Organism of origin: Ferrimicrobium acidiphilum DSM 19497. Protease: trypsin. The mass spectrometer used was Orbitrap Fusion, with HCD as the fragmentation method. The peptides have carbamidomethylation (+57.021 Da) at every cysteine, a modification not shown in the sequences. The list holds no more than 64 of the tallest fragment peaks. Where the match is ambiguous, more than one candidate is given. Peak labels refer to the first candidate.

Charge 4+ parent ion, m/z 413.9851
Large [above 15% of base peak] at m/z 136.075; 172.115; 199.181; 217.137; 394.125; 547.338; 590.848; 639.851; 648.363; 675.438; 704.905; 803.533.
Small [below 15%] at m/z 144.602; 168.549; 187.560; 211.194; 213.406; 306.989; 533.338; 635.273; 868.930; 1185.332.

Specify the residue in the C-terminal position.
Arginine, symbol R.

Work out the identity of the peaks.
547.34 -> y4, 675.44 -> y5, 803.53 -> y6, 533.34 -> y8²⁺, 590.85 -> y9²⁺, 648.36 -> y10²⁺, 704.91 -> y11²⁺, 639.85 -> y10-NH3²⁺, 217.14 -> a2, 394.13 -> int(DDY), 136.08 -> imm(Y)

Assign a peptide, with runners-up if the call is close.
MIIDDYVKKPFKR
Estimated confidence: confident
Close rivals: none close

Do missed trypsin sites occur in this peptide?
It contains 2, located after K8 and K12.

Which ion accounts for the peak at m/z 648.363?
That peak, m/z 648.363, is y10²⁺: the last 10 residues (DDYVKKPFKR), charge 2+.

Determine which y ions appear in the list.
y4, y5, y6, y8, y9, y10 and y11.

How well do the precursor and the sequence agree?
The error is -0.4 ppm relative to the theoretical m/z of 413.9853.